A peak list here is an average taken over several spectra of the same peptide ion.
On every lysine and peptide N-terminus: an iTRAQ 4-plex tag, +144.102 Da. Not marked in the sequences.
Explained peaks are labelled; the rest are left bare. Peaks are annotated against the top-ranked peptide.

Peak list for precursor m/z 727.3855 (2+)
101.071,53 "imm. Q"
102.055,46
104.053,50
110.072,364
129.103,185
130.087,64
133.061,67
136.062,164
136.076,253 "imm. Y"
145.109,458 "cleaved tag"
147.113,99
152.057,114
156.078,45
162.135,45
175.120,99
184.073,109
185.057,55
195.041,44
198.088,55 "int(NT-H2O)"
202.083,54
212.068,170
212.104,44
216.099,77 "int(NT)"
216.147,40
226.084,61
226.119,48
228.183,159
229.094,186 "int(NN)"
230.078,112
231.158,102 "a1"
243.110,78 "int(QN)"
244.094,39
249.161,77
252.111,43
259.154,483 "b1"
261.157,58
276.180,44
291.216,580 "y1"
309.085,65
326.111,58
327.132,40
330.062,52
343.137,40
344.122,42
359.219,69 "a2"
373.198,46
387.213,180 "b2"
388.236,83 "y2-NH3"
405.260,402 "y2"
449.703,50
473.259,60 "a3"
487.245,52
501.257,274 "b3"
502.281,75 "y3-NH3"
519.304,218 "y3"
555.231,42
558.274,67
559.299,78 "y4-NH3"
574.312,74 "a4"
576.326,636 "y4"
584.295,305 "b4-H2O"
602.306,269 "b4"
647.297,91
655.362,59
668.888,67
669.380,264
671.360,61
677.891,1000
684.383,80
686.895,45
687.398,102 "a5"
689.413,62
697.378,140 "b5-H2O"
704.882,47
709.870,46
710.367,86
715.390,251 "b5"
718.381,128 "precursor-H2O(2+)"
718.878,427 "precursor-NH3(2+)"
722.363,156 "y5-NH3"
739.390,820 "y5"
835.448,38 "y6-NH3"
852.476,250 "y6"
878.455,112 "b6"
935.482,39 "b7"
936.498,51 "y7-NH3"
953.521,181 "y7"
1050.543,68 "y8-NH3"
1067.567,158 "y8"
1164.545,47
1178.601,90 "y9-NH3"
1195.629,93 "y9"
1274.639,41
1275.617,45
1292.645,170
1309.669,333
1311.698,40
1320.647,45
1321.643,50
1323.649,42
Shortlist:
- NQNTIYGNNK, very strong
Molecular formula: C56[13C]6H100N18[15N]2O20
Matched intensity: 59%
Order not fixed by the main ion series: none

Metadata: Sample from Plasmodium falciparum. Dissociation method: HCD.